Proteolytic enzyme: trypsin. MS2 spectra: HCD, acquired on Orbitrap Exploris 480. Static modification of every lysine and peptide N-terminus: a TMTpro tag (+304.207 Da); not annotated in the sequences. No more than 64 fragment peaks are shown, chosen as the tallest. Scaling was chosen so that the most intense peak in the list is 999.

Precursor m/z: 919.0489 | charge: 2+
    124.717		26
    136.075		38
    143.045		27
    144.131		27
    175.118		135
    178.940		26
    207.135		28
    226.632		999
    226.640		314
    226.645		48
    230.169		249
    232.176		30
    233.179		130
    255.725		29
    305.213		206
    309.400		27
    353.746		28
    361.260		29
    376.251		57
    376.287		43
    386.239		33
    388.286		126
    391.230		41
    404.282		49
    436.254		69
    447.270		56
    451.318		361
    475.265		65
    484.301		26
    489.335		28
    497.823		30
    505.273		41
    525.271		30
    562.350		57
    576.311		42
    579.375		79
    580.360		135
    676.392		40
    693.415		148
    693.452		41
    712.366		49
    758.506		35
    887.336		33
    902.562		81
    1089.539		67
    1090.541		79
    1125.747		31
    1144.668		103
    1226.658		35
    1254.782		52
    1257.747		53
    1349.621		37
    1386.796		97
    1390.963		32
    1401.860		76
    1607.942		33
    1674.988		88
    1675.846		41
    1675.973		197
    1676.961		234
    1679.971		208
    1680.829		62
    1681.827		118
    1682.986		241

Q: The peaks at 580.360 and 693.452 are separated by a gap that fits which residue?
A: The spacing of 113.092 matches leucine or isoleucine (L/I), whose residue mass is 113.084.

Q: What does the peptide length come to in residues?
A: 7 residues.

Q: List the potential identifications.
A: MFEKLEK
Posterior probability: 90%

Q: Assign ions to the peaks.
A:
y1	451.32
y2	580.36
y3	693.45
y4	1125.75
y5	1254.78
y6	1401.86
b1	436.25
b3	712.37
b4	1144.67
b5	1257.75
b6	1386.80
y2-H2O	562.35
tag ion	305.21